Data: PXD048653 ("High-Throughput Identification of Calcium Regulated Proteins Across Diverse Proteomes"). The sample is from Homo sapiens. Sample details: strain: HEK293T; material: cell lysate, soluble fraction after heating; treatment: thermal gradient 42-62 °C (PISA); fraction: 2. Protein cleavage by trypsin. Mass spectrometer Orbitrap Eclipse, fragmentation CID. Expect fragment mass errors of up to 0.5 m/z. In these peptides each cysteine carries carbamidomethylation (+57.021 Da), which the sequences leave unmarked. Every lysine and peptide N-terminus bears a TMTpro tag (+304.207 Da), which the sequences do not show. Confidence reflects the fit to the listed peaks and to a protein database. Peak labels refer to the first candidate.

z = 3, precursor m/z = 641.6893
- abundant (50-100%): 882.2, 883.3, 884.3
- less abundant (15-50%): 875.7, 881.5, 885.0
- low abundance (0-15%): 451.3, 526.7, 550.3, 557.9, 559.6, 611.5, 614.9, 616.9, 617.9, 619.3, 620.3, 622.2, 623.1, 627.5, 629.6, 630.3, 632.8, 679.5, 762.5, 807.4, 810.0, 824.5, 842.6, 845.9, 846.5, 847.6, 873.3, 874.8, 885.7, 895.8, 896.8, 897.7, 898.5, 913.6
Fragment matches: 874.8 b9²⁺; 623.1 y7²⁺; 679.5 b3 or y8²⁺; 913.6 b5; 550.3 b6²⁺; 842.6 b4; 807.4 y4-NH3
Best candidate: NFLYAWCGKR
Confidence in the match: good
Alternatives: nothing close
PTMs: only the fixed ones; Elemental formula: C77[13C]14H137N19[15N]4O20S; Theoretical neutral mass: 1922.0482 Da; Intensity explained: 9%; Species: Homo sapiens